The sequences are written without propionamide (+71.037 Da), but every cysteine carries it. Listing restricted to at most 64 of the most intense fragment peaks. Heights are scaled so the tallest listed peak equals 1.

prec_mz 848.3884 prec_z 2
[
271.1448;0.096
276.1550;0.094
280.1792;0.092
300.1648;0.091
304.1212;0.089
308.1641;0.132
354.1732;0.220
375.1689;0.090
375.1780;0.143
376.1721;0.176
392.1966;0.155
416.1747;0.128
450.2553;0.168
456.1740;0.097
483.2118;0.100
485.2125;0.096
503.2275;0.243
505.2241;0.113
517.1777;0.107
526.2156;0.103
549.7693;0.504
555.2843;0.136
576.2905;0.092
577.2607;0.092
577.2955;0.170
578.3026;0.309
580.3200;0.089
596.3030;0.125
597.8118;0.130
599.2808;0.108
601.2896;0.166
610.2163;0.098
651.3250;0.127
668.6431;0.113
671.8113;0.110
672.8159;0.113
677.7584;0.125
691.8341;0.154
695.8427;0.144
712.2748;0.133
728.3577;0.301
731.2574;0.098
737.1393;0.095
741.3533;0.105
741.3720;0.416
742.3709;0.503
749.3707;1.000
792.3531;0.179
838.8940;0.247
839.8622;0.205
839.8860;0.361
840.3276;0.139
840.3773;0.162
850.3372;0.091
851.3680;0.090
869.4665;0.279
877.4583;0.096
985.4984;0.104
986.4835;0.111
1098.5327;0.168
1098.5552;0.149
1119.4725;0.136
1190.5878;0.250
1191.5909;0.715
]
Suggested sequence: [-17.0265]-QELEDNDKYQQFR - 99%
Modified residues: cyclisation to pyroglutamate on the N-terminus
Calculated mass: 1694.7536 Da
Error: +5.1 ppm
Matched intensity: 22%
Backbone bonds with an ion: 8 of 12
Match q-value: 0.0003
Protein match: Ankyrin-2 (ANK2, Q01484)
Position in protein: 2142-2154
Residues whose order the peaks leave open: Q1-E2, Q10-R13
Ions assigned: 483.2118 b4 | 549.7693 y8^2 | 578.3026 y4 | 671.8113 y10^2 | 712.2748 b6 | 728.3577 y11^2 | 741.3720 y5 | 839.8622 p-NH3^2 | 869.4665 y6 | 1098.5327 y8

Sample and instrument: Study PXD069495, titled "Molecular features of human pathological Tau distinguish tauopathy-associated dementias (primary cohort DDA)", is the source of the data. Source organism: Homo sapiens. The sample: material: cerebral cortex; clinical group: chronic traumatic encephalopathy; extract: sarkosyl-insoluble fraction. Proteins were subjected to digestion with trypsin. Which instrument? timsTOF Pro.